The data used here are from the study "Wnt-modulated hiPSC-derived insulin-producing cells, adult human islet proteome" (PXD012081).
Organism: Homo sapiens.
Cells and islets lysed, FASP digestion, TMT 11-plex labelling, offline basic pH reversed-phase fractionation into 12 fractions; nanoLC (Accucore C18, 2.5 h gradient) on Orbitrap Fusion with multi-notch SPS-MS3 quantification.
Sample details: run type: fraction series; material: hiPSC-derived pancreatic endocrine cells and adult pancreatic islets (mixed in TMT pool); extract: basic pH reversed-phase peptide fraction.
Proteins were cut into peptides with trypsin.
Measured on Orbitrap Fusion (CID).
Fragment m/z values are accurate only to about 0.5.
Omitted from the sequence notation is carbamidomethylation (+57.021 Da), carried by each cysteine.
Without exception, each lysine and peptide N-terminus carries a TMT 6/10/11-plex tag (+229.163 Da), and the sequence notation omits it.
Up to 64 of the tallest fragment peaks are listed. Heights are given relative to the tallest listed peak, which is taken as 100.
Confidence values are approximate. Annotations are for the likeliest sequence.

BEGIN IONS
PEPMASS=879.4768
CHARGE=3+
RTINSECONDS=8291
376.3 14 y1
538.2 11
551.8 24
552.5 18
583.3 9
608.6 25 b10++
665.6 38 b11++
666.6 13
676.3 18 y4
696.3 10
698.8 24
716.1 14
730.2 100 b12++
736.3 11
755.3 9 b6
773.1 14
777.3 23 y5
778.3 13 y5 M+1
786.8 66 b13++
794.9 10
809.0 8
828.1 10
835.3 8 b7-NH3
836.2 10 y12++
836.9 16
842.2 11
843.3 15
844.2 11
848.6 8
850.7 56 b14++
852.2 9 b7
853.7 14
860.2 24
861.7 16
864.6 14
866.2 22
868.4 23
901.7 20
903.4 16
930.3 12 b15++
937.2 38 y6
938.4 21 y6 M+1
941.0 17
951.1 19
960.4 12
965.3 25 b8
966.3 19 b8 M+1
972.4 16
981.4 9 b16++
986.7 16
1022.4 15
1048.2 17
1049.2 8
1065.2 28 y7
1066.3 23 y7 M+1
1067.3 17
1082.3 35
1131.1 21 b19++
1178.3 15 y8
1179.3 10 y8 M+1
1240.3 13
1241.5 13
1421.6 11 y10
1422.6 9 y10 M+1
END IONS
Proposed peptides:
#1 LGQGIGPIHLNEIQCTGNEK	confident
Modified residues: only the fixed ones
Calculated monoisotopic mass: 2635.4158 Da
Explained intensity: 52%
Cleavages seen: 11 of 19
Order not fixed by the main ion series: L1-G6, H9-L10, G17-E19